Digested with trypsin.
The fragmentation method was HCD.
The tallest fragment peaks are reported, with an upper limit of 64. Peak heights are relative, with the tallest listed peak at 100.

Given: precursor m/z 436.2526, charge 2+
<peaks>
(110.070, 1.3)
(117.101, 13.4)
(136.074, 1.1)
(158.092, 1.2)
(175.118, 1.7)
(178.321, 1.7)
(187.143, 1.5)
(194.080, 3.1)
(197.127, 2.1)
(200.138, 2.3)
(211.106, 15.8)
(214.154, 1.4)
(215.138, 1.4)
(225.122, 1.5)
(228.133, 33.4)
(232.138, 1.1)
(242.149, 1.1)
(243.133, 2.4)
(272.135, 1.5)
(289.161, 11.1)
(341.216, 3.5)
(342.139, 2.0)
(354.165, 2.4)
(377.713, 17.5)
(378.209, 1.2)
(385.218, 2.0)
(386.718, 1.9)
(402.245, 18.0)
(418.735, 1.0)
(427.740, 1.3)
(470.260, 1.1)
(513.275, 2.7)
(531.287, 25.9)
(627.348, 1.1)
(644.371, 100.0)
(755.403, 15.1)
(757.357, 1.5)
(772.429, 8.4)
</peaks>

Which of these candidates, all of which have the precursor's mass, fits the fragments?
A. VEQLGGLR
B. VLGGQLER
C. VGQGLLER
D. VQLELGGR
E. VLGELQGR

Answer: D, VQLELGGR.

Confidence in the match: very high
Fragment annotation: 158.092: y1-NH3; 175.118: y1; 200.138: a2; 211.106: b2-NH3; 214.154: internal-QL-CO; 215.138: internal-LE-CO; 225.122: internal-LE-H2O; 228.133: b2; 232.138: y2; 242.149: internal-QL; 243.133: internal-LE; 272.135: y3-NH3; 289.161: y3; 341.216: b3; 377.713: y7-H2O(2+); 378.209: y7-NH3(2+); 385.218: y4-NH3; 386.718: y7(2+); 402.245: y4; 427.740: precursor-NH3(2+); 470.260: b4; 513.275: y5-H2O; 531.287: y5; 627.348: y6-NH3; 644.371: y6; 755.403: y7-NH3; 772.429: y7